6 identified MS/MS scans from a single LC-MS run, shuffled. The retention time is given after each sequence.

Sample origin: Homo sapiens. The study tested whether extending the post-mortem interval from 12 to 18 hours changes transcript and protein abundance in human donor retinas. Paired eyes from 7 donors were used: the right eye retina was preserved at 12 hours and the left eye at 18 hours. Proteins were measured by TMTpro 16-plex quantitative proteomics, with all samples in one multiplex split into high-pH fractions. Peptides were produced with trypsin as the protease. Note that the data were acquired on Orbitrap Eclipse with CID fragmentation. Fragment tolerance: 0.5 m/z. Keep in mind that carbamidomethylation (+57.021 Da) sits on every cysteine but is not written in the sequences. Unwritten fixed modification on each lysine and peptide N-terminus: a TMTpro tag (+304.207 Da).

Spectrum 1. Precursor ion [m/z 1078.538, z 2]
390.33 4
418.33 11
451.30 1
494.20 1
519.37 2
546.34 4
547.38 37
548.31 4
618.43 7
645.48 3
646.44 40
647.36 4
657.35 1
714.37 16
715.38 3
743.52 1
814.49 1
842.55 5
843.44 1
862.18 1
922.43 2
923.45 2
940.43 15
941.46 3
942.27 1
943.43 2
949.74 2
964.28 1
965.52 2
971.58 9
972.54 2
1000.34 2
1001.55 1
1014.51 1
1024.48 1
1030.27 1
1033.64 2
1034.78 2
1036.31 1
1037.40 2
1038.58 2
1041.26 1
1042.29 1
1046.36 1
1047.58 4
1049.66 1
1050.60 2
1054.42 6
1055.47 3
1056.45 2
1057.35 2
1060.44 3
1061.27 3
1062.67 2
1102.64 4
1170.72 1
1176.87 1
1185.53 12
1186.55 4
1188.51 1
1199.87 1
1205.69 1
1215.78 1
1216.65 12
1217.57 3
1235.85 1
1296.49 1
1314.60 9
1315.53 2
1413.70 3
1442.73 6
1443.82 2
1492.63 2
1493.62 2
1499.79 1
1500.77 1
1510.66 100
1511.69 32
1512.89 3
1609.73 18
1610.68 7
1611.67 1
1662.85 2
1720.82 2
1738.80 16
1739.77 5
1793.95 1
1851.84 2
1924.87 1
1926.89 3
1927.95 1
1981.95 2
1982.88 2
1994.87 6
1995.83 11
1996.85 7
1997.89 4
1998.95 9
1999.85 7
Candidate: LEVPVEMNPEGYMTSR
Confidence: 99%
Alternatives: nothing close
Fragment ions: 1510.66 y13, 646.44 b3, 547.38 b2, 1511.69 y13 13C, 1609.73 y14, 714.37 y6, 1738.80 y15, 940.43 y8, 1185.53 y10, 1216.65 b8, 418.33 b1, 1314.60 y11, 971.58 b6, 1610.68 y14 13C, 618.43 a3, 1442.73 b10, 1054.42 y9, 842.55 b5, 1739.77 y15 13C, 390.33 a1, 647.36 b3 13C, 1186.55 y10 13C, 548.31 b2 13C, 1102.64 b7, 941.46 y8 13C, 1413.70 y12, 715.38 y6 13C, 1217.57 b8 13C, 1055.47 y9 13C, 519.37 a2, 1443.82 b10 13C, 1492.63 y13-H2O, 1720.82 y15-H2O, 923.45 y8-NH3, 1315.53 y11 13C, 972.54 b6 13C, 1662.85 b12, 1981.95 b15, 1982.88 b15 13C, 1499.79 b11, 657.35 y5, 1500.77 b11 13C
tR = 77.1 min

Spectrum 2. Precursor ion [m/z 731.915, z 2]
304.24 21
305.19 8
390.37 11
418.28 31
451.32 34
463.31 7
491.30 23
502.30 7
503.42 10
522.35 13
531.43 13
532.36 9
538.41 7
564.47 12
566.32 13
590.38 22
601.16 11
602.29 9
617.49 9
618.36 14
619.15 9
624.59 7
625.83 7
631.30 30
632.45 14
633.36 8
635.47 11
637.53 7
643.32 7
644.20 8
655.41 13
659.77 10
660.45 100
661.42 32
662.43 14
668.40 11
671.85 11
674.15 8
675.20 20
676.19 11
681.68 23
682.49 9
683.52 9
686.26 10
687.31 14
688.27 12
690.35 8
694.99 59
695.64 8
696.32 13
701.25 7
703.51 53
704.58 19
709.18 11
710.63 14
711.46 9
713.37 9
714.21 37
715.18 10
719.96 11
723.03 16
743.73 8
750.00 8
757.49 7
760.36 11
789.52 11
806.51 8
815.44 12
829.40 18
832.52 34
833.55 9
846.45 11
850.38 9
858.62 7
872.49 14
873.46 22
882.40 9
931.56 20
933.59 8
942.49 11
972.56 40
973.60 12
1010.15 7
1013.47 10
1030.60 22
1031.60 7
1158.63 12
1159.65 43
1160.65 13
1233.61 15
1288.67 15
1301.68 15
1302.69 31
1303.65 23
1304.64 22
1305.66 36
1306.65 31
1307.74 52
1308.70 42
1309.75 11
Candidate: WVLEVVEER
Confidence: 99%
Alternatives: nothing close
Fragment ions: 703.51 b3, 1159.65 b7, 972.56 y8, 832.52 b4, 631.30 y5, 491.30 b1, 873.46 y7, 1030.60 b6, 590.38 b2, 304.24 y2, 931.56 b5, 704.58 b3 13C, 723.03 precursor-H2O 2+, 1288.67 b8, 632.45 y5 13C, 1160.65 b7 13C, 973.60 y8 13C, 760.36 y6, 833.55 b4 13C, 463.31 a1, 1031.60 b6 13C
tR = 81.5 min

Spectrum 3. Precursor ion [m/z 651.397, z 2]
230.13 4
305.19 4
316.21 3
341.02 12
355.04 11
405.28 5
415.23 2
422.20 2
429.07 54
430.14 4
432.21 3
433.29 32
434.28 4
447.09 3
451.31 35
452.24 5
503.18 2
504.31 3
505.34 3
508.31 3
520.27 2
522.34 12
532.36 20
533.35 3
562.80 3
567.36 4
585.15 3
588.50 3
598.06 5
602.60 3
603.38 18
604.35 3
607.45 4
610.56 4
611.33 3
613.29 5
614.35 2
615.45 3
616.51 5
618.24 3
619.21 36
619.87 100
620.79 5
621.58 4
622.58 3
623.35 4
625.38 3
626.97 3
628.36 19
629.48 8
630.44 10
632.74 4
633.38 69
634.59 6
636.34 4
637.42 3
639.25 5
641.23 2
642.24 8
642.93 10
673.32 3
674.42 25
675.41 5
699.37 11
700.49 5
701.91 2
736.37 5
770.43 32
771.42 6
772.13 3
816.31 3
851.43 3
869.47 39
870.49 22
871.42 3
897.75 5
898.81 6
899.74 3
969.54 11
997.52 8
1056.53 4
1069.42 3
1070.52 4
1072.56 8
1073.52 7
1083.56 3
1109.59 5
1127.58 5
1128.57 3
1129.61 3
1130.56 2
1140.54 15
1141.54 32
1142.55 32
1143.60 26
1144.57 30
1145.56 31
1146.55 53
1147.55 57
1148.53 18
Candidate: QVAAPVVSAR
Confidence: 99%
Alternatives: nothing close
Fragment ions: 869.47 y9, 433.29 b1, 770.43 y8, 674.42 b4, 532.36 b2, 628.36 y6, 603.38 b3, 699.37 y7, 969.54 b7, 629.48 y6 13C, 675.41 b4 13C, 1127.58 b9, 1109.59 b9-H2O, 700.49 y7 13C, 405.28 a1, 434.28 b1 13C, 1056.53 b8, 432.21 y4, 604.35 b3 13C, 1128.57 b9 13C, 504.31 a2, 533.35 b2 13C, 415.23 y4-NH3
tR = 36.3 min

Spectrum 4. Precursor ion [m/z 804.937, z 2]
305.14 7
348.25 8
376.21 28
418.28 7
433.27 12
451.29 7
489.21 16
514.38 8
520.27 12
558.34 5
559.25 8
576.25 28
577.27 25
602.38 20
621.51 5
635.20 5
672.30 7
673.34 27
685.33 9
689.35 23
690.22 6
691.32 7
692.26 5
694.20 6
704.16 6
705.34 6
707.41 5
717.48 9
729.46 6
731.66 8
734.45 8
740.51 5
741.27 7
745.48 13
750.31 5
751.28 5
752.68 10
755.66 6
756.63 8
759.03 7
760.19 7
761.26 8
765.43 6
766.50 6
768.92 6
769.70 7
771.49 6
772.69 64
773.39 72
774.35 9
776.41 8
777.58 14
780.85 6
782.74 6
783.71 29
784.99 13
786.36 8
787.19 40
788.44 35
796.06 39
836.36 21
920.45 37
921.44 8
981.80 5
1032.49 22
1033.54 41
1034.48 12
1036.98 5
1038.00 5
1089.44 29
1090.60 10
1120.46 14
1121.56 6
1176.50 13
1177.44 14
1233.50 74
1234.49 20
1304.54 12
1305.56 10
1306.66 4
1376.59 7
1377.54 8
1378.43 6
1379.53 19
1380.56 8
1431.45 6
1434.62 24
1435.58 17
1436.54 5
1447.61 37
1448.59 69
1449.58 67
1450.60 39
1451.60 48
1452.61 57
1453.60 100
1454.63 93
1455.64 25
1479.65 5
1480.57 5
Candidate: AGSGPVFLSGQER
Confidence: 99%
Alternatives: nothing close
Fragment ions: 1233.50 y12, 773.39 b6, 1033.54 b8, 796.06 precursor-H2O 2+, 920.45 b7, 1089.44 y10, 576.25 y5, 376.21 b1, 577.27 b4, 1434.62 b12, 689.35 y6, 1032.49 y9, 836.36 y7, 1234.49 y12 13C, 1435.58 b12 13C, 489.21 y4, 1120.46 b9, 1176.50 y11, 1034.48 b8 13C, 433.27 b2, 520.27 b3, 1090.60 y10 13C, 774.35 b6 13C, 559.25 b4-H2O, 921.44 b7 13C, 348.25 a1, 672.30 y6-NH3, 1121.56 b9 13C, 690.22 y6 13C
tR = 48.2 min

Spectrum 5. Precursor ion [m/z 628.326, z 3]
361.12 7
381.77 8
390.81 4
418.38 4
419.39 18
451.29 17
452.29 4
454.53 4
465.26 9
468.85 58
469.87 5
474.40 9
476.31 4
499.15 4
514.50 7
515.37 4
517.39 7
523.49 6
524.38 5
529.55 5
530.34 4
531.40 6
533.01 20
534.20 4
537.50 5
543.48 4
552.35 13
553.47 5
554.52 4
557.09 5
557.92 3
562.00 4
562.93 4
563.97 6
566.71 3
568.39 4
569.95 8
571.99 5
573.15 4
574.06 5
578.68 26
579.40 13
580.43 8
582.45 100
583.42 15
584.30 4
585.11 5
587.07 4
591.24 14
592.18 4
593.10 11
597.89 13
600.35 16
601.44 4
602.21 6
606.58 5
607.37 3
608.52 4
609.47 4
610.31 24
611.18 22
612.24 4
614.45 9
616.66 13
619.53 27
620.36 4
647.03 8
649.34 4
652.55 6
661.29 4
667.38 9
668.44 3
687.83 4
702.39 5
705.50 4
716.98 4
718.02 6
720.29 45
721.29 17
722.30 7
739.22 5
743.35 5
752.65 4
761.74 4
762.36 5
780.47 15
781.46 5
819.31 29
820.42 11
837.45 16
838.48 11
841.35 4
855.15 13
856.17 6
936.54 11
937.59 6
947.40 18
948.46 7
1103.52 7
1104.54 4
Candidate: FQSIGVQVEDDWR
Confidence: 99%
Alternatives: nothing close
Fragment ions: 582.45 b8 2+, 468.85 b6 2+, 720.29 y5, 819.31 y6, 533.01 b7 2+, 419.39 b5 2+, 947.40 y7, 721.29 y5 13C, 837.45 b5, 780.47 b4, 591.24 y4, 552.35 a2 or y9 2+, 855.15 b12 2+, 936.54 b6, 838.48 b5 13C, 465.26 y7-H2O 2+, 667.38 b3, 474.40 y7 2+, 1103.52 y9, 948.46 y7 13C, 937.59 b6 13C, 781.46 b4 13C, 476.31 y3, 649.34 b3-H2O, 592.18 y4 13C, 1104.54 y9 13C, 668.44 b3 13C
tR = 76.2 min

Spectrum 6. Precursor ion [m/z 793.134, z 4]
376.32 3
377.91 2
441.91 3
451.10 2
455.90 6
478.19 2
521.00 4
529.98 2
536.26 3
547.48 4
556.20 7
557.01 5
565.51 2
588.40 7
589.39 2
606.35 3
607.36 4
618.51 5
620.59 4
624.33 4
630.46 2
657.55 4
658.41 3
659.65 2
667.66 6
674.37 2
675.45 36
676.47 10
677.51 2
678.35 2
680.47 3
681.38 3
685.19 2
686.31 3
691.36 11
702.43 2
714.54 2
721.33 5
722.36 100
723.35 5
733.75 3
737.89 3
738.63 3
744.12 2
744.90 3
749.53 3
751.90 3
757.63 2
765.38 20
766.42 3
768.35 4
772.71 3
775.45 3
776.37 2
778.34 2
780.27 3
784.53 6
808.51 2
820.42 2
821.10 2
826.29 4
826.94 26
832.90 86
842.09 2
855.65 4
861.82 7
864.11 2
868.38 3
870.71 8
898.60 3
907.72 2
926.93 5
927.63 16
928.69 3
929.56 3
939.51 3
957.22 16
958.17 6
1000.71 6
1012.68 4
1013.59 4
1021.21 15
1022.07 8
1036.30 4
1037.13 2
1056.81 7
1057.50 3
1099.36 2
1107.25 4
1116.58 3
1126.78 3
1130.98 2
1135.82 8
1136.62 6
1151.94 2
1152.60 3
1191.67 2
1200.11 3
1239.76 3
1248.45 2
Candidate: VHAAVQPGSLDSESGIFACAFDQSESR
Confidence: 99%
Alternatives: nothing close
Fragment ions: 832.90 b14-H2O 2+, 870.71 b15 2+, 721.33 y6, 376.32 a1, 939.51 y8, 868.38 y7, 606.35 y5, 478.19 y4, 1099.36 y9
tR = 73.9 min